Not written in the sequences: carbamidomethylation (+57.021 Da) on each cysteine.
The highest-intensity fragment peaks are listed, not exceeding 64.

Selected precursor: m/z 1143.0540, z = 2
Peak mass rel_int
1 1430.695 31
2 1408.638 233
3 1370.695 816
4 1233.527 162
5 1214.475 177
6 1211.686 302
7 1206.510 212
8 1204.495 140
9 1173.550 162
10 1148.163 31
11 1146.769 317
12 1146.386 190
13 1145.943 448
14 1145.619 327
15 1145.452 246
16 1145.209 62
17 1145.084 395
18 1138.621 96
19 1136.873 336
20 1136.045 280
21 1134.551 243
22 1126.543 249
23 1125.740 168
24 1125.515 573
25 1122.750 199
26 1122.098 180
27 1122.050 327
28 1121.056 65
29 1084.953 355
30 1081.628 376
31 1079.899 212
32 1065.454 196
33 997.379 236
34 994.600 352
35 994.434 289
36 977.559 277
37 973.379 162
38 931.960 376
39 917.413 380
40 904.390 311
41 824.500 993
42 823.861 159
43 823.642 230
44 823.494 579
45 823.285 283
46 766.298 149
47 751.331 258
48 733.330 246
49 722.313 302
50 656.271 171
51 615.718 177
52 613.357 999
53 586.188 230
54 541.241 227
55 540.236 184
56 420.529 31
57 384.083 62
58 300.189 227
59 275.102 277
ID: FFQYDTLCESK(+43.01)PLAQGPLK, 40%; alternatively anything else, 60%
Ions assigned: 613.357 y6, 823.494 y8, 931.960 y16++, 977.559 y9-NH3, 994.600 y9, 1081.628 y10, 1134.551 precursor-NH3++, 1204.495 b9, 1370.695 y12

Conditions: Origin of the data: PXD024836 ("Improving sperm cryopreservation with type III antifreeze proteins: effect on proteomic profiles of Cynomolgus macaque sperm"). Sample details: organism: Macaca fascicularis; material: sperm. Digestion protease: trypsin. The experiment used timsTOF Pro as its mass spectrometer.